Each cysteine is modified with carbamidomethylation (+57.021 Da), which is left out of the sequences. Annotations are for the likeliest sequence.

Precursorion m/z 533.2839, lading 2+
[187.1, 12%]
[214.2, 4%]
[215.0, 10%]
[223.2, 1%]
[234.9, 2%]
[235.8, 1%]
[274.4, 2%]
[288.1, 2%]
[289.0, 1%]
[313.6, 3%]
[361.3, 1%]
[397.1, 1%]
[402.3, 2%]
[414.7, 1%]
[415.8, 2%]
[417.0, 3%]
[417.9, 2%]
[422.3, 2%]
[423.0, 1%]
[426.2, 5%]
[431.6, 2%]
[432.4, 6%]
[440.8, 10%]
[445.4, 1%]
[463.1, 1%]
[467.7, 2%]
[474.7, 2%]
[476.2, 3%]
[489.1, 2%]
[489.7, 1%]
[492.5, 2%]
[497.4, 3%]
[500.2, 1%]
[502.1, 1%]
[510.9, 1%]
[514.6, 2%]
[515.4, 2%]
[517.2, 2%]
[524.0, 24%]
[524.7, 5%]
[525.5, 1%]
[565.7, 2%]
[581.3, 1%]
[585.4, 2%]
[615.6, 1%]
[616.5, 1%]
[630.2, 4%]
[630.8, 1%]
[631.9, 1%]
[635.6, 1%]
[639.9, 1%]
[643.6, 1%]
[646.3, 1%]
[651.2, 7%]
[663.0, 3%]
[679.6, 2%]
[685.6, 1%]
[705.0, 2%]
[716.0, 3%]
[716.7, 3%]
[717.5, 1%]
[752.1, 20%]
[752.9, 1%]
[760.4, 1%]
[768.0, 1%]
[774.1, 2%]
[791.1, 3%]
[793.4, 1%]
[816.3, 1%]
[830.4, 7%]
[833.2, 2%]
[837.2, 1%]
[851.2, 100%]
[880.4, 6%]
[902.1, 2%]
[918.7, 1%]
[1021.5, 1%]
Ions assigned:
851.2 y_8
524.0 p-H2O++
752.1 y_7
187.1 a_2
215.0 b_2
651.2 y_6
830.4 b_8-H2O
426.2 y_8++
791.1 b_7
833.2 y_8-H2O
What it could be:
1. TIVTNDFGAK | 95%
Chemical formula: C47H76N12O16; Calculated monoisotopic mass: 1064.5502 Da; Error: +2.8 ppm; Matched intensity: 58%; From protein: phosphoglucomutase (alpha-D-glucose-1,6-bisphosphate-dependent) (C8U37_10249, A0A2T5IQ57); Measured neutral mass: 1064.553 Da

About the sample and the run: The sample was prepared from Trichococcus patagoniensis. Recorded for this sample: strain: DSM 18806T; material: cells; treatment: growth at 30 °C; extract: French press lysate, in-gel tryptic digest; fraction: gel slice b. The enzyme used for digestion was trypsin. Instrument: LTQ Orbitrap; fragmentation: CID. Low-resolution MS/MS; allow 0.5 m/z on fragment masses.